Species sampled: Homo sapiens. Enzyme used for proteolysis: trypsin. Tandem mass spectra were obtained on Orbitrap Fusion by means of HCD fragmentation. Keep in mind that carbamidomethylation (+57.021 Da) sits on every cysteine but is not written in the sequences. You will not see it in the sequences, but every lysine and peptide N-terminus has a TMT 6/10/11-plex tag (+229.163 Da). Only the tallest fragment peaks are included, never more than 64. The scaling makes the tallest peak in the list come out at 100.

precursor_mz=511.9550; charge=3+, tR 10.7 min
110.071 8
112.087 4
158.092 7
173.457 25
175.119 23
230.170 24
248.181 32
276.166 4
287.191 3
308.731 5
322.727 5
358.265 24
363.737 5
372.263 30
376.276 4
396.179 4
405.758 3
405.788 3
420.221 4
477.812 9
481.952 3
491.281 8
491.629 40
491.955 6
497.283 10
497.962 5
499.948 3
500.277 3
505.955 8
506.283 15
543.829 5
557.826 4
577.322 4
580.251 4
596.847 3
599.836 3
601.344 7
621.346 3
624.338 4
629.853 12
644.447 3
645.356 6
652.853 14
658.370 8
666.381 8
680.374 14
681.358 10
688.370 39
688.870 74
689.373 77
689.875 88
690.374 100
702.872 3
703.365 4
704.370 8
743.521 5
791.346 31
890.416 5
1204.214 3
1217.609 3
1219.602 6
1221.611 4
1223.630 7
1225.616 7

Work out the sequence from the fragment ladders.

Neutral precursor mass: 1532.843 Da, from m/z 511.9550 at charge 3+.

y-ion ladder, read starting at the C-terminus, from H2O plus a proton (19.018):
y1 175.119: +156.101 = R
y2 276.166: +101.047 = T
y4 420.221: +144.055 = a gap that fits G + S (order open)
y5 580.251: +160.030 = C(+57.02)
y7 791.346: +211.095 = a gap that fits N + P (order open)
y8 890.416: +99.070 = V
Whole peptide (MH+) minus the last y ion: 643.43 = a gap that fits G + K(+229.16), after taking off the terminal +229.16 (order open)

For the b series, read from the N-terminus and start from a proton (1.007):
b1 287.191: +286.184 = G with the terminal +229.16
b2 644.447: +357.256 = K(+229.16)
b3 743.521: +99.074 = V

That gives GKV<211.095>C<144.055>TR; these steps do not settle the rest.

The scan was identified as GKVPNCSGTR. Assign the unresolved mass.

211.095 = PN (calculated 211.096)
144.055 = SG (calculated 144.053)
The whole peptide comes to 1532.850 Da, against 1532.843 measured.

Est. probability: 0.99
Identified fragments: 112.09: immonium R-NH3, 158.09: y(1)-NH3+, 175.12: y(1)+, 230.17: cleaved tag, 276.17: y(2)+, 287.19: b(1)+, 322.73: b(2)++, 372.26: b(3)++, 396.18: y(7)++, 420.22: y(4)+, 477.81: b(5)++, 505.96: prec-H2O+++, 506.28: prec-NH3+++, 557.83: b(6)++, 580.25: y(5)+, 601.34: b(7)++, 621.35: b(8)-NH3++, 624.34: y(9)++, 629.85: b(8)++, 644.45: b(2)+, 680.37: b(9)++, 743.52: b(3)+, 791.35: y(7)+, 890.42: y(8)+